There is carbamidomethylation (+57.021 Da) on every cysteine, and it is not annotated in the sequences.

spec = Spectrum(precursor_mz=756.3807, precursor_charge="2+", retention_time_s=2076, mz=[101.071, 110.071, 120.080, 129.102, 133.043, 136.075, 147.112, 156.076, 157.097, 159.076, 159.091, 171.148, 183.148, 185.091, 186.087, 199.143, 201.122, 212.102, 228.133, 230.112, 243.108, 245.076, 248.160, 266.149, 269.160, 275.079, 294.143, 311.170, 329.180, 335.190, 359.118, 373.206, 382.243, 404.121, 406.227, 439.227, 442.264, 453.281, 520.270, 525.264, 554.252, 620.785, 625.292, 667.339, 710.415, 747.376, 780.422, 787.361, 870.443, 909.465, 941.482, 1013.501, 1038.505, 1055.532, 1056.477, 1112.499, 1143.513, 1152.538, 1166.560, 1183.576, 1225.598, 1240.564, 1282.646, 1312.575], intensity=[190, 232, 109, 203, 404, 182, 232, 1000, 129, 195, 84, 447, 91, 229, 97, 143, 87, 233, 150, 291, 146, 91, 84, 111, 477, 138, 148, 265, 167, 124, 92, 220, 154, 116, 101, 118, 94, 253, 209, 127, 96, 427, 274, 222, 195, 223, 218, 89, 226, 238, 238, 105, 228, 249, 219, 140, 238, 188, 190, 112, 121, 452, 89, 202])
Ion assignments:
a1 101.071
imm H 110.071
imm C(cam) 133.043
y1 156.076
internal GT 159.076
internal NA 186.087
internal TV 201.122
b2-H2O 212.102
internal VQ 228.133
b2 230.112
internal QN 243.108
y2 269.160
b3-H2O 311.170
b3 329.180
y3 382.243
b4-H2O 439.227
y4 453.281
b5-NH3 554.252
b6-NH3 625.292
y7 710.415
precursor-H2O++ 747.376
y8 870.443
y9 941.482
y10-NH3 1038.505
y10 1055.532
b11-H2O 1112.499
y11-NH3 1166.560
y11 1183.576
b12-H2O 1225.598
y12 1282.646
What it could be:
  QTVQNACGTVAIIH (confidence 99%)
Mods: only the fixed ones | Formula: C63H106N20O21S | Precursor error: -6.2 ppm | Share of listed intensity explained: 53% | Protein match: Ubiquitin carboxyl-terminal hydrolase (LOC116287341, A0A6P8H347) | Order not shown by the fragments: Q1-T2, G8-V10

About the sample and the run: Taxon: Actinia fragacea. The sample: extract: SDT buffer protein extract, trypsin digest. Digestion of the proteins employed trypsin. These are HCD spectra acquired on Q Exactive HF.